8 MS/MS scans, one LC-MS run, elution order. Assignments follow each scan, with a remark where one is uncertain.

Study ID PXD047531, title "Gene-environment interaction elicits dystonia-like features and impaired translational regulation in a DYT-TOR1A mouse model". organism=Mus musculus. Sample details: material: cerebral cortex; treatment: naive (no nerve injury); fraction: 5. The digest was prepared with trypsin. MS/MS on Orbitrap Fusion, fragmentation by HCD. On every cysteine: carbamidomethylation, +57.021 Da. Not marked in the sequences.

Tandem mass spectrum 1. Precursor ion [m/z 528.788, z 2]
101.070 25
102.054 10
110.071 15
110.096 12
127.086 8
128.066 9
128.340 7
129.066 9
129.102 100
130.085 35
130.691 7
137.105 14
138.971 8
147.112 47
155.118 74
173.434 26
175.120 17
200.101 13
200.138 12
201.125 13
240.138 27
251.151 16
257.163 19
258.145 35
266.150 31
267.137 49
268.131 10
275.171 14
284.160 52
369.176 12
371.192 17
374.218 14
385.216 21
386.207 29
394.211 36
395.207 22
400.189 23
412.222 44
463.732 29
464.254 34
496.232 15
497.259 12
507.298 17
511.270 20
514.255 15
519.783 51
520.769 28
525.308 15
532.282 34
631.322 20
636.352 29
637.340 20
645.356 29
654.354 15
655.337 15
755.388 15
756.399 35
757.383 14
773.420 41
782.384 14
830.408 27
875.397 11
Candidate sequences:
#1 (+26.02)-EKQIEQQK 90%
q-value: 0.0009
Peak annotations: 101.070 (imm Q), 129.102 (y1-H2O), 130.085 (y1-NH3), 147.112 (y1), 257.163 (y2-H2O), 258.145 (y2-NH3), 266.150 (b2-H2O), 267.137 (b2-NH3), 275.171 (y2), 284.160 (b2), 386.207 (y3-NH3), 394.211 (b3-H2O), 412.222 (b3), 507.298 (b4-H2O), 514.255 (y4-H2O), 519.783 (p-H2O^2), 525.308 (b4), 532.282 (y4), 645.356 (y5), 654.354 (b5), 756.399 (y6-NH3), 773.420 (y6)

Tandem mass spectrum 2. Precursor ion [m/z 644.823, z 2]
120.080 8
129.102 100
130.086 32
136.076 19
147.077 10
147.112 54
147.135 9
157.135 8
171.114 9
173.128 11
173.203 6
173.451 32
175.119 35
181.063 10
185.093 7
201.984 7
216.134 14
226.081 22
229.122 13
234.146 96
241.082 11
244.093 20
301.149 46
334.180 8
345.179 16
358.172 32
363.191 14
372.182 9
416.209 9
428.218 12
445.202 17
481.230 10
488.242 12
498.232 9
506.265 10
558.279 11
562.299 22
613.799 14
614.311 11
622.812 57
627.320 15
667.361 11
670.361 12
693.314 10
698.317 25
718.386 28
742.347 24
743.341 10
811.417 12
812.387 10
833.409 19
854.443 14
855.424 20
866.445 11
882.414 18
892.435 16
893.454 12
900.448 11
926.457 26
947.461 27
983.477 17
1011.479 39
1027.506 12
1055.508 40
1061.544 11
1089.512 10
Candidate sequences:
#1 (+26.02)-TEERAELAESK 80%
Peak annotations: 129.102 (y1-H2O), 130.086 (y1-NH3), 147.112 (y1), 216.134 (y2-H2O), 229.122 (a2), 234.146 (y2), 345.179 (y3-H2O), 363.191 (y3), 416.209 (y4-H2O), 428.218 (b7^2), 742.347 (b6), 855.424 (b7), 926.457 (b8), 1027.506 (a9), 1055.508 (b9)

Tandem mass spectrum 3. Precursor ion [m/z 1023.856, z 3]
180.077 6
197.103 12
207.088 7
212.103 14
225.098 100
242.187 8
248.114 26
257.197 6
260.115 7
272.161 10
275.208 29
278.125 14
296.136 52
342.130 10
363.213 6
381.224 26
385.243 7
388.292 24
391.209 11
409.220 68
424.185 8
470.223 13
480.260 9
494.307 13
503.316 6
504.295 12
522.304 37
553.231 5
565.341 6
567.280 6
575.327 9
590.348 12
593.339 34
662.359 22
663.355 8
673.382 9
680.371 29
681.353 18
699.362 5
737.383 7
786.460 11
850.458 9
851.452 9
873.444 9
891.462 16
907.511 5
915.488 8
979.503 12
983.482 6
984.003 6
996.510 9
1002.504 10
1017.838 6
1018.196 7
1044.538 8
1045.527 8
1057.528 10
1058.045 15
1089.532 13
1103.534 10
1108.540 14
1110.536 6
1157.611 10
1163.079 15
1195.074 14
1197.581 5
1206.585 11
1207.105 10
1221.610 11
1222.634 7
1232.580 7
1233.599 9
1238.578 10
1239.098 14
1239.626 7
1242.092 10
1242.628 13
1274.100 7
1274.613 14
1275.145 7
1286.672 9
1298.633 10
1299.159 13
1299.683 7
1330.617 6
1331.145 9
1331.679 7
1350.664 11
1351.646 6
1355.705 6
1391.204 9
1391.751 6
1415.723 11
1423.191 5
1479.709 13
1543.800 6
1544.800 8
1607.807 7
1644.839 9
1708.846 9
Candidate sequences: not identified

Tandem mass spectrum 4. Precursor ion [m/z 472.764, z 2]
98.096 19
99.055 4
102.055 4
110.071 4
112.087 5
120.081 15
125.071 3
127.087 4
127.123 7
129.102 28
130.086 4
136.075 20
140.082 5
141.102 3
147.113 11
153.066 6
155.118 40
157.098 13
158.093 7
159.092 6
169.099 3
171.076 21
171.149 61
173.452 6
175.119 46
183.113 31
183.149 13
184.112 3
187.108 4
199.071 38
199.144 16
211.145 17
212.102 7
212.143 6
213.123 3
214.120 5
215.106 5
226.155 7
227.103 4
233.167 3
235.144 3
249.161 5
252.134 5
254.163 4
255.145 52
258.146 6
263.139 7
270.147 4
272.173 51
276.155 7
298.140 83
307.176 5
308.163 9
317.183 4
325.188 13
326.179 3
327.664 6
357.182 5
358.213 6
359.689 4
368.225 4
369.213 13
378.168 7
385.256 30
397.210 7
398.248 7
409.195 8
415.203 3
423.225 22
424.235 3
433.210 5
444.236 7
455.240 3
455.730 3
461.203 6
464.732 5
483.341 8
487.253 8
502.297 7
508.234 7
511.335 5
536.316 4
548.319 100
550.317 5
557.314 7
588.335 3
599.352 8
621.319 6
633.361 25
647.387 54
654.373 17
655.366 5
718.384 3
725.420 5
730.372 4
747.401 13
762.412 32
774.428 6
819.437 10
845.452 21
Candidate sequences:
#1 (+26.02)-VGDVYIPR 85%
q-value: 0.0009 | Taxon: Mus musculus
Peak annotations: 98.096 (a1), 112.087 (imm R-NH3), 136.075 (imm Y), 155.118 (a2), 158.093 (y1-NH3), 175.119 (y1), 183.113 (b2), 183.149 (int. IP-CO), 211.145 (int. IP), 235.144 (int. VY-CO), 254.163 (y2-H2O), 255.145 (y2-NH3), 263.139 (int. VY), 270.147 (a3), 272.173 (y2), 298.140 (b3), 369.213 (a4), 378.168 (int. DVY), 385.256 (y3), 397.210 (b4), 548.319 (y4), 647.387 (y5), 762.412 (y6), 819.437 (y7)

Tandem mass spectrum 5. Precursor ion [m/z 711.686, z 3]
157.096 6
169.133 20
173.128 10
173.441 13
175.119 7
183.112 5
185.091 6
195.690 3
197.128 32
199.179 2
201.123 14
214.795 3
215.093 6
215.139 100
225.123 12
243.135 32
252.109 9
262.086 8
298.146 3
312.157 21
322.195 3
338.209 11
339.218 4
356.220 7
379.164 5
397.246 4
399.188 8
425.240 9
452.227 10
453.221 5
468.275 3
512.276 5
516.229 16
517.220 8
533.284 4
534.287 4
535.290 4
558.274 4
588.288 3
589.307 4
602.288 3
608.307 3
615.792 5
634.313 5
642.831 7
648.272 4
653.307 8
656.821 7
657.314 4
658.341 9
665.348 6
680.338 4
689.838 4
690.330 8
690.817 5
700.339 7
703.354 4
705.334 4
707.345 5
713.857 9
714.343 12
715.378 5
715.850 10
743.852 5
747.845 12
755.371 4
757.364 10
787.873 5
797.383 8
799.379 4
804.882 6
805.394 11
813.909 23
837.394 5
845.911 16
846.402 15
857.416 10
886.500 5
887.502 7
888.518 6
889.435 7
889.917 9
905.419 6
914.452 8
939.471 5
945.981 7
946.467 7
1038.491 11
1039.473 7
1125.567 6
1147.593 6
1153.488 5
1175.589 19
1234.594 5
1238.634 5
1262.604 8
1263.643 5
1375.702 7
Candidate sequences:
#1 EILSPVDIIDRN(+0.98)NHHNM(+15.99)V 45%
#2 EILSPVDIIDRNN(+0.98)HHNM(+15.99)V 45%
Taxon: Mus musculus
Peak annotations for the first candidate: 201.123 (y2-CH4SO), 215.139 (a2), 225.123 (b2-H2O), 243.135 (b2), 312.157 (int. PVD), 338.209 (b3-H2O), 356.220 (b3), 379.164 (y3), 397.246 (int. LSPV), 399.188 (int. SPVD), 425.240 (b4-H2O), 452.227 (y4-CH4SO), 516.229 (y4), 690.330 (y11^2), 715.850 (y12-CH4SO^2), 747.845 (y12^2), 797.383 (y13^2), 813.909 (y14-CH4SO^2), 837.394 (y14-NH3^2), 845.911 (y14^2), 889.435 (y15^2), 945.981 (y16^2), 1153.488 (y9)

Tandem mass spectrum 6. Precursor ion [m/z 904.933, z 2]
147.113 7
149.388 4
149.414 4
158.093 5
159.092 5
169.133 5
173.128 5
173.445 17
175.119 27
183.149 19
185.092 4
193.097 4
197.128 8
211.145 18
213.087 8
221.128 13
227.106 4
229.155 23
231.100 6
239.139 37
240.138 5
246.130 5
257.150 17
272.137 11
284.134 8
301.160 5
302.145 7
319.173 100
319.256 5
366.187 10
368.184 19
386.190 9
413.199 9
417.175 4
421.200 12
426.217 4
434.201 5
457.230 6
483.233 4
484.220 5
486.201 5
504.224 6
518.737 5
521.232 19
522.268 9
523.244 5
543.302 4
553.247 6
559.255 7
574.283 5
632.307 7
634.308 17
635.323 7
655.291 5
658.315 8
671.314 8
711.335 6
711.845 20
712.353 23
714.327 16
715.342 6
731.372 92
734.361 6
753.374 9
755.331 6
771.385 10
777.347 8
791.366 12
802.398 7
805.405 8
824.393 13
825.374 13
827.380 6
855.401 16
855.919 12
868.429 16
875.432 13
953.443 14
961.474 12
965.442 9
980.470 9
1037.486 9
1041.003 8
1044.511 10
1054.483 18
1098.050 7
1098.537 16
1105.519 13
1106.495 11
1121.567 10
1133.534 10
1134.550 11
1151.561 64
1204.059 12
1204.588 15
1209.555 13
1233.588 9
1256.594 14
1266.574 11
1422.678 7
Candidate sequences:
#1 VATDRDPWHPLSDGSR 90%
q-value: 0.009 | Taxon: Mus musculus | Peptide ends: one end was not made by the enzyme
Peak annotations: 158.093 (y1-NH3), 159.092 (imm W), 175.119 (y1), 301.160 (y3-H2O), 302.145 (y3-NH3), 319.173 (y3), 417.175 (y4-NH3), 421.200 (int. PWH), 434.201 (y4), 521.232 (y5), 634.308 (y6), 658.315 (b6), 711.845 (y12^2), 731.372 (y7), 855.401 (y15^2), 868.429 (y8), 1037.486 (y9-NH3), 1133.534 (y10-H2O), 1134.550 (y10-NH3), 1151.561 (y10), 1266.574 (y11), 1422.678 (y12)

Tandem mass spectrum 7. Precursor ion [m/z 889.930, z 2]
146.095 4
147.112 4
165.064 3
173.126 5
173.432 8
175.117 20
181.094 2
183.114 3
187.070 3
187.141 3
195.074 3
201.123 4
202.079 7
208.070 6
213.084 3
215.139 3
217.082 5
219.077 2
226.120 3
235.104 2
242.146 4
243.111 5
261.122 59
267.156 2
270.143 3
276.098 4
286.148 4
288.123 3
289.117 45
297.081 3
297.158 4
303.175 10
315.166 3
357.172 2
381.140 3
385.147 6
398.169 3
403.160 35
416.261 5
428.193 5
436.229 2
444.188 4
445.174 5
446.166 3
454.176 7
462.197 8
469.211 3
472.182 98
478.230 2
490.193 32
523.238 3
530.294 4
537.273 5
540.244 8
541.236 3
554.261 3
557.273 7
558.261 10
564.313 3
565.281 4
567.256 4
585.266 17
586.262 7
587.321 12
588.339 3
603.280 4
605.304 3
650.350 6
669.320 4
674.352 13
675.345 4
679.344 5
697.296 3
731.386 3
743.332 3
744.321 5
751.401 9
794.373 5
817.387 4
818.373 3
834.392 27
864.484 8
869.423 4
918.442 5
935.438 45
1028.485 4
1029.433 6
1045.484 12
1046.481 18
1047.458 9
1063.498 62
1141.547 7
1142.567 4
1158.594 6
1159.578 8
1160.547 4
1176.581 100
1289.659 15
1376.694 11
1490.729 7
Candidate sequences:
#1 (+26.02)-DFNSIIQTCSGNIQR 85%
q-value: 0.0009 | Taxon: Mus musculus
Peak annotations: 173.126 (int. SI-CO), 175.117 (y1), 183.114 (int. SI-H2O), 201.123 (int. SI), 261.122 (a2), 286.148 (y2-NH3), 289.117 (b2), 303.175 (y2), 315.166 (int. NSI), 385.147 (b3-H2O), 403.160 (b3), 416.261 (y3), 462.197 (a4), 472.182 (b4-H2O), 490.193 (b4), 523.238 (y9-H2O^2), 530.294 (y4), 585.266 (b5-H2O), 586.262 (b5-NH3), 587.321 (y5), 603.280 (b5), 674.352 (y6), 834.392 (y7), 935.438 (y8), 1045.484 (y9-H2O), 1046.481 (y9-NH3), 1063.498 (y9), 1176.581 (y10), 1289.659 (y11), 1376.694 (y12), 1490.729 (y13)

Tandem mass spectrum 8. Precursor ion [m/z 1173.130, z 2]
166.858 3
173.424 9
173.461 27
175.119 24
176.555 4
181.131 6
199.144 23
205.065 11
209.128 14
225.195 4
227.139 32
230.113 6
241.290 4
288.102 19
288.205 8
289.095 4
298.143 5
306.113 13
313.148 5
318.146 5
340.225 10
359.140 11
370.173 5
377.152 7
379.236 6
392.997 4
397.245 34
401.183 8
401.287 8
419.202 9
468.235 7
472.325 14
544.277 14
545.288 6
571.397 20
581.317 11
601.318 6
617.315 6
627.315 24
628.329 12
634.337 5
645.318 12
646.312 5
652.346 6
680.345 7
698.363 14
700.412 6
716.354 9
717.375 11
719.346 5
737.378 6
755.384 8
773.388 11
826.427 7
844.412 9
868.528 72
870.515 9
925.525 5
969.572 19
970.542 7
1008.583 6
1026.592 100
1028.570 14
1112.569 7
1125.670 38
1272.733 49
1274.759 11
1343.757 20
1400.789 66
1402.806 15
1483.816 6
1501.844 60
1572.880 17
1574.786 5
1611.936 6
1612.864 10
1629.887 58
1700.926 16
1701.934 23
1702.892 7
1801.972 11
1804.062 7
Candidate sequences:
#1 (+42.01)-ALIGM(+15.99)TAGATGAFVGTPAEVALIR 80%
Peak annotations: 175.119 (y1), 199.144 (a2), 205.065 (int. GM(+15.99)), 209.128 (b2-H2O), 227.139 (b2), 230.113 (int. TAG), 288.102 (int. GM(+15.99)T-H2O), 288.205 (y2), 306.113 (int. GM(+15.99)T), 318.146 (int. IGM(+15.99)), 340.225 (b3), 377.152 (int. GM(+15.99)TA), 379.236 (b4-H2O), 397.245 (b4), 401.287 (y3), 472.325 (y4), 544.277 (b5), 571.397 (y5), 627.315 (b6-H2O), 645.318 (b6), 698.363 (b7-H2O), 716.354 (b7), 755.384 (b8-H2O), 773.388 (b8), 826.427 (b9-H2O), 844.412 (b9), 868.528 (y8), 969.572 (y9), 1008.583 (y10-H2O), 1026.592 (y10), 1125.670 (y11), 1272.733 (y12), 1343.757 (y13), 1400.789 (y14), 1483.816 (y15-H2O), 1501.844 (y15), 1572.880 (y16), 1574.786 (b17), 1612.864 (y17-NH3), 1629.887 (y17), 1700.926 (y18), 1701.934 (y18 isotope), 1801.972 (y19)